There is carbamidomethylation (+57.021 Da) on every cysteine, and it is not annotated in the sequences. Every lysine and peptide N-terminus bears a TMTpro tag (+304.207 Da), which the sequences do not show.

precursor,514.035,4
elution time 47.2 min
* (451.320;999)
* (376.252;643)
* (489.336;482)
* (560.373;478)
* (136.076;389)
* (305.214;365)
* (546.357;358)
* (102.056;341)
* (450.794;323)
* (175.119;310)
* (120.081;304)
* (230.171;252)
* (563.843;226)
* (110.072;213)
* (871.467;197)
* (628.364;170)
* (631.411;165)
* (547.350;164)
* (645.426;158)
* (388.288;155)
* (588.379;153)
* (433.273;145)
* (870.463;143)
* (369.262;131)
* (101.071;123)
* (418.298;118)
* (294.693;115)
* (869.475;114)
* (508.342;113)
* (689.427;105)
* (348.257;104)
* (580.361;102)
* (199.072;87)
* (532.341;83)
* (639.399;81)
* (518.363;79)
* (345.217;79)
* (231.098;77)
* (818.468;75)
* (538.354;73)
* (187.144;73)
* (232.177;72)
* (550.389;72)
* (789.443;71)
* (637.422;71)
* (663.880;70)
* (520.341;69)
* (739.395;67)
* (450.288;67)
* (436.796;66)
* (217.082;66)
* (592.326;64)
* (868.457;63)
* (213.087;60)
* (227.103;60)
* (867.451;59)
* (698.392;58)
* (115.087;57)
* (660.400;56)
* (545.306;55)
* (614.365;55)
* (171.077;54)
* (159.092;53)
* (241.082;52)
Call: AIAACTETIETHK [very high]
Modifications: only the fixed ones; Elemental formula: C76[13C]14H151N19[15N]4O28S; Calculated mass: 2052.1171 Da; Bond coverage: 8 of 12; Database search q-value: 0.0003; Observed mass: 2052.111 Da
Ions assigned:
| m/z | ion |
|---|---|
| 102.06 | Imm-E |
| 110.07 | Imm-H |
| 294.69 | y2^2 |
| 305.21 | cleaved tag |
| 345.22 | y3^2 |
| 348.26 | a1 |
| 376.25 | b1 |
| 451.32 | y1 |
| 489.34 | b2 |
| 560.37 | b3 |
| 588.38 | y2 |
| 631.41 | b4 |
| 689.43 | y3 |
| 818.47 | y4 |

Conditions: The analysed material came from Arabidopsis thaliana. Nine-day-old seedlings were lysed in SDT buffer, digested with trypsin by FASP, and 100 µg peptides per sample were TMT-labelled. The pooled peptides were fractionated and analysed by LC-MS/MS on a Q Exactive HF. Sample details: material: seedlings; medium: MS solid medium. Protein digestion was performed with trypsin. Setup: Q Exactive HF, HCD.